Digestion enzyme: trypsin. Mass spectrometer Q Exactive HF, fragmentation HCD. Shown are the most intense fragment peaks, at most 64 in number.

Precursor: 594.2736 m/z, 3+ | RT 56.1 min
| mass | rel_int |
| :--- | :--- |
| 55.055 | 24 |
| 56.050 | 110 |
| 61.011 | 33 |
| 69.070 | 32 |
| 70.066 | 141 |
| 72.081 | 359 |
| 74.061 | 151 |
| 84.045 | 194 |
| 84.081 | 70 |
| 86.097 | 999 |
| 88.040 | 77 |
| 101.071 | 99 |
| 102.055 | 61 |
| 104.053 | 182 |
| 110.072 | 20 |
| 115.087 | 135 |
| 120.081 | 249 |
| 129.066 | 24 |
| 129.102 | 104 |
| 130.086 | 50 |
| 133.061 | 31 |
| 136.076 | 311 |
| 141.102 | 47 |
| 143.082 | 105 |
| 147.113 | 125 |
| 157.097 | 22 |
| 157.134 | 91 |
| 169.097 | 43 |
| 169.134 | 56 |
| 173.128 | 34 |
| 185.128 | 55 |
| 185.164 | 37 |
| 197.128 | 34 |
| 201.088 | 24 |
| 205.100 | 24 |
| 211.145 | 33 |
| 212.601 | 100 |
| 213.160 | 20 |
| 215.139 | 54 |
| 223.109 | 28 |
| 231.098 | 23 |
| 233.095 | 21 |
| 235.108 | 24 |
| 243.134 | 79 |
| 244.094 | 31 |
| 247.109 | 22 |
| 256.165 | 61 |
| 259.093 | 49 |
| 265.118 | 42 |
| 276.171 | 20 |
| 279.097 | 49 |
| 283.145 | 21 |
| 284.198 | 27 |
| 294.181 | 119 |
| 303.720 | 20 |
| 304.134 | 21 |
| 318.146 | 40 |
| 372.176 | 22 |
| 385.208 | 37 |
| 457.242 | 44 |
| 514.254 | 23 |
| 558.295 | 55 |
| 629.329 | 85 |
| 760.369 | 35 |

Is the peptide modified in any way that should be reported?
Negative.

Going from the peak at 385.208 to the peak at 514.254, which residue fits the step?
They sit 129.046 apart, and that matches glutamate (E) (residue mass 129.043).

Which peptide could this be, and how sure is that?
AAIEEYDQTMATYFK (99%)

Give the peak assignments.
147.113 (y1); 74.061 (y1(2+)); 294.181 (y2); 457.242 (y3); 558.295 (y4); 629.329 (y5); 760.369 (y6); 143.082 (b2); 256.165 (b3); 385.208 (b4); 514.254 (b5); 129.102 (y1-H2O); 130.086 (y1-NH3); 276.171 (y2-H2O); 372.176 (y6-NH3(2+)); 115.087 (a2); 157.134 (internal AI-CO); 185.128 (internal AI); 205.100 (internal TM-CO); 215.139 (internal IE-CO); 231.098 (internal EE-CO); 233.095 (internal TM); 243.134 (internal IE); 244.094 (internal DQ); 247.109 (internal TY-H2O); 259.093 (internal EE); 265.118 (internal TY); 279.097 (internal YD); 304.134 (internal TMA); 84.045 (imm(E-H2O)); 84.081 (imm(K-NH3)); 86.097 (imm(L/I)); 88.040 (imm(D)); 101.071 (imm(Q)); 102.055 (imm(E)); 104.053 (imm(M)); 120.081 (imm(F)); 136.076 (imm(Y))

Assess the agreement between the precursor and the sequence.
The calculated m/z is 594.2748, so the error is -2.0 ppm.

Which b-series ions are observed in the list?
b2, b3, b4 and b5.

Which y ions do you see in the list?
y1, y2, y3, y4, y5 and y6.